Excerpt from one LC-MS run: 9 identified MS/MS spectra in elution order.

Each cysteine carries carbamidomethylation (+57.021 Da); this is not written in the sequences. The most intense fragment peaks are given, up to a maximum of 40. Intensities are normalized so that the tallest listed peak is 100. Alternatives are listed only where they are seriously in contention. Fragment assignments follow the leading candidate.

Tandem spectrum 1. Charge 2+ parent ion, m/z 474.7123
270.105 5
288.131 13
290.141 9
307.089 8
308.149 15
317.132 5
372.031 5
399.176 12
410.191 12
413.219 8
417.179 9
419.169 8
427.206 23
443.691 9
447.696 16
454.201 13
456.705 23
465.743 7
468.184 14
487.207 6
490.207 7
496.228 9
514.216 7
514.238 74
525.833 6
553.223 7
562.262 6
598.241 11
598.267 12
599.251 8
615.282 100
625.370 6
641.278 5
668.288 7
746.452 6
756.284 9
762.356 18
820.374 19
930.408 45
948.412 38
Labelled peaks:
290.141 y2+
308.149 y5++
410.191 y7++
417.179 b4-H2O+
427.206 y3+
496.228 y4-H2O+
514.238 y4+
598.267 y5-NH3+
615.282 y5+
641.278 b6-H2O+
756.284 b7-H2O+
762.356 y6+
ID: EGFTSHDR (99%)

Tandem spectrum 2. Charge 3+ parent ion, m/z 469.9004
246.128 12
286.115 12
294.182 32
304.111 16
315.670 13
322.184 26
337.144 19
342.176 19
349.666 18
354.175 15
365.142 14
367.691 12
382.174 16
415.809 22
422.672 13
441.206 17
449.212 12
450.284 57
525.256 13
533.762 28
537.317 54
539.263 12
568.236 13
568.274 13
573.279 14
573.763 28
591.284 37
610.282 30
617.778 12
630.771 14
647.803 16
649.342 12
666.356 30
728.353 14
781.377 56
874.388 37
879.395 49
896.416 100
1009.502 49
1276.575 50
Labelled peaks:
286.115 int. NNG
322.184 y2+
342.176 b3+
382.174 b4-NH3+
450.284 y3+
525.256 y9-NH3++
533.762 y9++
537.317 y4+
610.282 b6-NH3+
647.803 y11++
649.342 y5-NH3+
666.356 y5+
781.377 y6+
879.395 y7-NH3+
896.416 y7+
1009.502 y8+
1276.575 y11-H2O+
ID: LNNGLDDESKFR (99%)

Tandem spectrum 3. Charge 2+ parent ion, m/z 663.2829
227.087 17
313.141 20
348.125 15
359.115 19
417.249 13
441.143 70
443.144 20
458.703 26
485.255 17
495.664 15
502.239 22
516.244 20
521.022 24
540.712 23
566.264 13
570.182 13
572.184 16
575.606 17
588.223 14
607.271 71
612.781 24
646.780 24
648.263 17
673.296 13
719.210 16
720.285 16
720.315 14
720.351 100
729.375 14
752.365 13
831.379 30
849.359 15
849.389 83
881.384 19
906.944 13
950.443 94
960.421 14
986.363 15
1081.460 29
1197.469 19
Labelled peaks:
348.125 a3+
607.271 y5+
720.351 y6+
831.379 y7-H2O+
849.389 y7+
950.443 y8+
ID: EDMTEIEESSR (90%)

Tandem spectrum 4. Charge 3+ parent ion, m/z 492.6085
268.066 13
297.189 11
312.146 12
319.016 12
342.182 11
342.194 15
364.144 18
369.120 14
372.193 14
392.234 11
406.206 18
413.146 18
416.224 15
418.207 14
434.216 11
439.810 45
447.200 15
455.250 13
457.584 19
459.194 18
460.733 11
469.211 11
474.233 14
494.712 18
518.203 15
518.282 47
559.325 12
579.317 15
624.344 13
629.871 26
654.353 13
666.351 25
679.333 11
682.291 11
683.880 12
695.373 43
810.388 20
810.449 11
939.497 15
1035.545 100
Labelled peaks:
518.282 y8++
695.373 y5+
810.388 y6+
1035.545 y8+
ID: LVEVPKDFHVHR (90%)

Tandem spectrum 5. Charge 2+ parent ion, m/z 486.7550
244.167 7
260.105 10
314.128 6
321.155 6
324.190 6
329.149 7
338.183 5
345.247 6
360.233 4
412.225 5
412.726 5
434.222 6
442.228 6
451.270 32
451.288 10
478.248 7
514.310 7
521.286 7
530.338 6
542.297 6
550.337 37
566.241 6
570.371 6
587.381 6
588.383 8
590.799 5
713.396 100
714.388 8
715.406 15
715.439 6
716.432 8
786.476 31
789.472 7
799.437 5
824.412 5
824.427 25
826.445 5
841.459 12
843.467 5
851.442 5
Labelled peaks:
260.105 b2+
321.155 y2-NH3+
338.183 y2+
412.726 y6-NH3++
451.270 y3+
478.248 precursor-NH3++
550.337 y4+
713.396 y5+
824.427 y6-NH3+
841.459 y6+
ID: MQYVLYR (99%)

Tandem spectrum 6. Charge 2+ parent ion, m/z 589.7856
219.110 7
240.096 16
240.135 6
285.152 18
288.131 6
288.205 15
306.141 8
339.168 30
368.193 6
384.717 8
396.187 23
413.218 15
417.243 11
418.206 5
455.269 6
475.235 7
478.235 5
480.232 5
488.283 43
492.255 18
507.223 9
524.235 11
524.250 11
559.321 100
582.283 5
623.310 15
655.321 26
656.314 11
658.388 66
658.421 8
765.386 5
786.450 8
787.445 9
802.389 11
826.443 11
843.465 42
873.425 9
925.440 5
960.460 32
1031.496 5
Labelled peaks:
219.110 b2+
288.131 b3-H2O+
306.141 b3+
418.206 y3-NH3+
475.235 y4-NH3+
492.255 y4+
524.250 b5+
655.321 y5+
802.389 y6+
873.425 y7+
960.460 y8+
1031.496 y9+
ID: FASAFYGPYR (99%)

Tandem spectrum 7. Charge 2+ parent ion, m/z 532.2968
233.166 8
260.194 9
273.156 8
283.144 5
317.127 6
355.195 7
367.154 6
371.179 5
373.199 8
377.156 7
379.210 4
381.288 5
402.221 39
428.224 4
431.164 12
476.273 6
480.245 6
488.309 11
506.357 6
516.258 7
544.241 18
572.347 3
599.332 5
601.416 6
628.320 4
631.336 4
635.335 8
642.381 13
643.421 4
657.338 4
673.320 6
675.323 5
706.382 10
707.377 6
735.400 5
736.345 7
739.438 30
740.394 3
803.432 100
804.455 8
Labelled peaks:
233.166 a2+
260.194 y2+
402.221 y7++
488.309 y4+
544.241 int. PAM(+15.99)DI
642.381 y6-CH4SO+
706.382 y6+
739.438 y7-CH4SO+
740.394 b7-CH4SO+
803.432 y7+
ID: IFPAM(+15.99)DILK (99%)

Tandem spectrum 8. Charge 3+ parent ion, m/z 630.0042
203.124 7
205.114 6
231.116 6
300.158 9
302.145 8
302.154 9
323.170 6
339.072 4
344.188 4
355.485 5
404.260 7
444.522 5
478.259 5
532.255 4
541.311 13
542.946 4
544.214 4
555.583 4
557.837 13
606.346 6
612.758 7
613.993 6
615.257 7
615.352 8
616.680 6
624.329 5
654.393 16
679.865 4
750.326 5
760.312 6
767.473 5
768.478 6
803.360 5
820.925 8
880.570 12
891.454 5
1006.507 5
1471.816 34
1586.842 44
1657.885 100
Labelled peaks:
203.124 a2+
231.116 b2+
300.158 int. ADL
302.154 b3+
541.311 y4+
557.837 y9++
606.346 y10-H2O++
615.352 y10++
624.329 precursor-NH3+++
654.393 y5+
679.865 y11++
767.473 y6+
820.925 y14-NH3++
880.570 y7+
1471.816 y12+
1586.842 y13+
1657.885 y14+
ID: MVADLEDAYILLHEKK (99%)

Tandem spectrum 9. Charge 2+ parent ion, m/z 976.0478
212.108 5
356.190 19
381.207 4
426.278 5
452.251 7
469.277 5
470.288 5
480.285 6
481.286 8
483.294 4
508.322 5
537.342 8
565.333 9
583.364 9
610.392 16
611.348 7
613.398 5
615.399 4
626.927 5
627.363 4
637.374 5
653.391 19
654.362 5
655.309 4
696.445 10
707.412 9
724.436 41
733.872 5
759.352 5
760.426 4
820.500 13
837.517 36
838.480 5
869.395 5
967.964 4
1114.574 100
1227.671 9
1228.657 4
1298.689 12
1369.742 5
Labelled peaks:
356.190 b3+
452.251 b4-NH3+
469.277 b4+
483.294 int. QQLL
565.333 b5-NH3+
653.391 b6+
696.445 a7+
707.412 b7-NH3+
724.436 b7+
760.426 y7+
820.500 b8-NH3+
837.517 b8+
1114.574 y11+
1227.671 y12+
1298.689 y13+
1369.742 y14+
ID: VQQLLAAIPGAEEAVSQVK (90%)

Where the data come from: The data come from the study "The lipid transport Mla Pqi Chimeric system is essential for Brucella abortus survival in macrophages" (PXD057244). Species: Brucella abortus. The study characterises Mpc, a lipid transport complex with homology to the Mla and Pqi systems, in Brucella abortus, looking at its roles in envelope stress tolerance, macrophage survival and outer membrane vesicle lipid composition. This proteomics dataset is a Strep-tag pull-down of MpcA from a strain carrying chromosomal MpcA-StrepTag, used to identify its interaction partners. Recorded for this sample: material: cell lysate; extract: Strep-tag affinity pull-down of MpcA (MagStrep XT beads). The digesting enzyme was trypsin. The data come from timsTOF Pro.